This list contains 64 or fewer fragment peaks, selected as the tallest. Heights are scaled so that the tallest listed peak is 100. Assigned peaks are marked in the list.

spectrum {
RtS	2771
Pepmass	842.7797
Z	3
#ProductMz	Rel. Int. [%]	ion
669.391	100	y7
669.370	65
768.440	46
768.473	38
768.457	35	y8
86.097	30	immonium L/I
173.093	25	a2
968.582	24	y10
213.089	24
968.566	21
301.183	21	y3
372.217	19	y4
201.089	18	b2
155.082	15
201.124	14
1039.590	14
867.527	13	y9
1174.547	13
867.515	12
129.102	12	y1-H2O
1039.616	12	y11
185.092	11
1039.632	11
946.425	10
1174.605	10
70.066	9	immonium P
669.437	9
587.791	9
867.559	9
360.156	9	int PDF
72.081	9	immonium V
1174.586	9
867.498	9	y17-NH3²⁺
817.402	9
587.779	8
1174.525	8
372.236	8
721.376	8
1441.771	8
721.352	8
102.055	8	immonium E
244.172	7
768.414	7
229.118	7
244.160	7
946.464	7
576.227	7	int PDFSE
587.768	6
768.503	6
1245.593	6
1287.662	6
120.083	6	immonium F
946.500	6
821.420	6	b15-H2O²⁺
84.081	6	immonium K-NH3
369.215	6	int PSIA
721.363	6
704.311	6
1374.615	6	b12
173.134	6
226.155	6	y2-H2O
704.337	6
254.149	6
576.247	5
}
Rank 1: AEPDFSEKLELDLATVVPSIAGPK
Conf.: very likely
Calculated mass: 2525.3265 Da | Precursor mass error: -3.6 ppm | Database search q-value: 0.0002 | Measured neutral mass: 2525.317 Da | Stretches of unproven order: A1-E2, P3-D12, P18-I20, G22-K24

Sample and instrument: Sample from Streptomyces globisporus. Sample details: material: mycelium; setting: rhizosphere isolate of wild medicinal plants; medium: ISP-4 broth; time: 3 days growth; extract: intracellular proteins, tryptic digest. The protease used was trypsin. Spectra were acquired on TripleTOF 5600.